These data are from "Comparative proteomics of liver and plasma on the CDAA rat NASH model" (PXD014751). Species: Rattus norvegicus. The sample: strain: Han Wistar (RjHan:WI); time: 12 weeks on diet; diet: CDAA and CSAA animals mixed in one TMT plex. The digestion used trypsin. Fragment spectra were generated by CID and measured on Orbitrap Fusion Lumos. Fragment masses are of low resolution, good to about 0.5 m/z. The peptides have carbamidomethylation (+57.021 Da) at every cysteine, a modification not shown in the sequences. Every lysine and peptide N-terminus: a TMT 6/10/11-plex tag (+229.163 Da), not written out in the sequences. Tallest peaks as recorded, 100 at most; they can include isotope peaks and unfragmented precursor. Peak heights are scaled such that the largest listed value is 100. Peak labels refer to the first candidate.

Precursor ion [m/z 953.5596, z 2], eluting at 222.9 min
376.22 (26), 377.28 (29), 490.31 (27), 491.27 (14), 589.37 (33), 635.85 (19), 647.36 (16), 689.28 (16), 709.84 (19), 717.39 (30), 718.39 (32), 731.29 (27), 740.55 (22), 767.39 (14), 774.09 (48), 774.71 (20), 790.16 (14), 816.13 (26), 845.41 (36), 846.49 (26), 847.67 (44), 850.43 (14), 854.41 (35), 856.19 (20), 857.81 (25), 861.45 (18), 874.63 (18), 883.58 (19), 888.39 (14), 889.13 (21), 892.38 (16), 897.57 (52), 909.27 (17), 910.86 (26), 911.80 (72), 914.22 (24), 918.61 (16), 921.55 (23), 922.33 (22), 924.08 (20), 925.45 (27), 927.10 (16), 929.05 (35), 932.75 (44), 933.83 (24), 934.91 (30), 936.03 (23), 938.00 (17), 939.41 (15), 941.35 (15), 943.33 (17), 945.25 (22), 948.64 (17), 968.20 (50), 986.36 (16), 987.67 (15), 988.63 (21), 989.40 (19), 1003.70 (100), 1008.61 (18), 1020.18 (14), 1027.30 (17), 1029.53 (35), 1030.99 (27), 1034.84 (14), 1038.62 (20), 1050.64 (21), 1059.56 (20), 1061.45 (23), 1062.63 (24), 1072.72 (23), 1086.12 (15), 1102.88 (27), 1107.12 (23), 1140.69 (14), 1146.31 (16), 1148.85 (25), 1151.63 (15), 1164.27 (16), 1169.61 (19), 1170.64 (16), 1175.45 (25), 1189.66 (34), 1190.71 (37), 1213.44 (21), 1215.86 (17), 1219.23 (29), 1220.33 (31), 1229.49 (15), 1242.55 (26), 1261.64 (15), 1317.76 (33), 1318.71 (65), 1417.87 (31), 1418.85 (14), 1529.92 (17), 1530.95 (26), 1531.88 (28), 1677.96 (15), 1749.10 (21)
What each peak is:
376.22 → y1
731.29 → y4
948.64 → y6
1061.45 → y7
1189.66 → y9
1317.76 → y11
1529.92 → y13
377.28 → b1
490.31 → b2
589.37 → b3
717.39 → b5
845.41 → b7
1175.45 → b10
1417.87 → b12
1530.95 → b13
1418.85 → b12 iso1
1531.88 → b13 iso1
Peptide: FLVGAGAIGCELLK - 99%
Modifications: only the fixed ones; Calculated monoisotopic mass: 1905.1163 Da; Mass error: -6.1 ppm; Explained intensity: 18%; Cleavages seen: 9 of 13; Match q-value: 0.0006; Neutral mass: 1905.105 Da; Cleavage: one end was not made by the enzyme